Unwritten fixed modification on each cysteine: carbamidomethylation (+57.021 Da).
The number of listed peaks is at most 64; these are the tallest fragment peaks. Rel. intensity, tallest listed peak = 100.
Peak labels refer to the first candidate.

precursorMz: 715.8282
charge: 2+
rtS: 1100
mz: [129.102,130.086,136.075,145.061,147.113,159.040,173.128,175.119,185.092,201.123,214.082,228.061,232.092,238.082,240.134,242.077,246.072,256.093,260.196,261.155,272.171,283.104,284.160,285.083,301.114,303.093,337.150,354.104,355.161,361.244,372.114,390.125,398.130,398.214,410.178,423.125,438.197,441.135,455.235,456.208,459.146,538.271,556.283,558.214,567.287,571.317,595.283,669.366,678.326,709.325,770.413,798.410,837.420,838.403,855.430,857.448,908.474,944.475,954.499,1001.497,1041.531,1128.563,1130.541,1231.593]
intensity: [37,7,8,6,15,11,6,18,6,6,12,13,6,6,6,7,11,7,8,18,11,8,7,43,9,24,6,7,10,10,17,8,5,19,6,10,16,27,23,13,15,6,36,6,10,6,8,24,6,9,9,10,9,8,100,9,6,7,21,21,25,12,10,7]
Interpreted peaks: 147.113 y1 +K; 261.155 y2 +N; 398.214 y3 +H; 455.235 y4 +G; 556.283 y5 +T; 669.366 y6 +I; 798.410 y7 +E; 855.430 y8 +G; 954.499 y9 +V; 1041.531 y10 +S; 1128.563 y11 +S; 159.040 b1 +(carb)-D; 246.072 b2 +S; 303.093 b3 +G; 390.125 b4 +S; 129.102 y1-H2O; 130.086 y1-NH3; 538.271 y5-H2O; 837.420 y8-H2O; 838.403 y8-NH3; 228.061 b2-H2O; 285.083 b3-H2O; 372.114 b4-H2O; 459.146 b5-H2O; 558.214 b6-H2O; 145.061 internal SG; 214.082 internal SGS-H2O; 232.092 internal SGS; 410.178 internal TGHN
Interpretation: (carb)-DSGSSVGEITGHNK 99%
Modifications: carbamylation on the N-terminus
Formula: C56H91N19O25
Share of listed intensity explained: 63%
Backbone bonds with an ion: 13 of 13
Neutral mass: 1429.642 Da
Residues the ladder does not order: none

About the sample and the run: The sample was sourced from Homo sapiens. Spectra were acquired by HCD fragmentation.